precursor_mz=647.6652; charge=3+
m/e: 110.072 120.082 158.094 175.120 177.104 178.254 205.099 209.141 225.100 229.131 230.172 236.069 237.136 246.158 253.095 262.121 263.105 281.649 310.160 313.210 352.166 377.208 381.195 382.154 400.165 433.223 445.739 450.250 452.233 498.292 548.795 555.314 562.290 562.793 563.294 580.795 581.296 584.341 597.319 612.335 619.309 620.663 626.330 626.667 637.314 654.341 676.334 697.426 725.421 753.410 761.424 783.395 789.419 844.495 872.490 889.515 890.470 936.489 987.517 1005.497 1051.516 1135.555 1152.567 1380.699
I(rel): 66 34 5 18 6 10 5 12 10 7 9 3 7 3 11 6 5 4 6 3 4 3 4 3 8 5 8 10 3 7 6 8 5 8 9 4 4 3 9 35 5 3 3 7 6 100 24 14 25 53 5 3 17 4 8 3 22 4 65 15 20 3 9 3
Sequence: [+229.1629]-M[+15.9949]GQGGIFDHVGFGFAR
Estimated confidence: 0.99
Elemental formula: C85[13C]4H130N23[15N]O23S; Theoretical neutral mass: 1939.9566 Da; Mass error: +8.8 ppm; From protein: Spermatogenesis-associated protein 20-like TRX domain-containing protein (Dhaf_3335, B8G2K3); Location: 257-272; Species: Desulfitobacterium hafniense; Precursor neutral mass: 1939.974 Da; Order not shown by the fragments: G2-Q3, G13-F14
Fragment assignments: imm H at 110.072, imm F at 120.082, y1-NH3 at 158.094, y1 at 175.120, internal GF-CO at 177.104, internal GF at 205.099, internal HV-CO at 209.141, internal DH-CO at 225.100, y2-NH3 at 229.131, cleaved tag at 230.172, internal HV at 237.136, y2 at 246.158, internal DH at 253.095, internal GFG at 262.121, internal FD at 263.105, internal DHV at 352.166, b1 at 377.208, internal FDH at 400.165, y4-NH3 at 433.223, y8^2 at 445.739, y4 at 450.250, b3-CH4SO at 498.292, b4-CH4SO at 555.314, b3 at 562.290, y5 at 597.319, b5-CH4SO at 612.335, b4 at 619.309, precursor-CH4SO^3 at 626.330, precursor-CH4SO^3+i at 626.667, y6-NH3 at 637.314, y6 at 654.341, b5 at 676.334, b6-CH4SO at 725.421, y7 at 753.410, a6 at 761.424, b6 at 789.419, b7-CH4SO at 872.490, y8 at 890.470, b7 at 936.489, b8-CH4SO at 987.517, y9 at 1005.497, b8 at 1051.516, y10 at 1152.567

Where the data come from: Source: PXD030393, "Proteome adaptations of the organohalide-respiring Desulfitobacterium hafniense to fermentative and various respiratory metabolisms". Taxon: Desulfitobacterium hafniense DCB-2. Experimental condition: strain: DCB-2; material: cells; extract: OFF-Gel peptide fraction; fraction: 09. Digest: trypsin. Fragmentation was carried out by HCD, with Orbitrap Fusion Lumos as the instrument.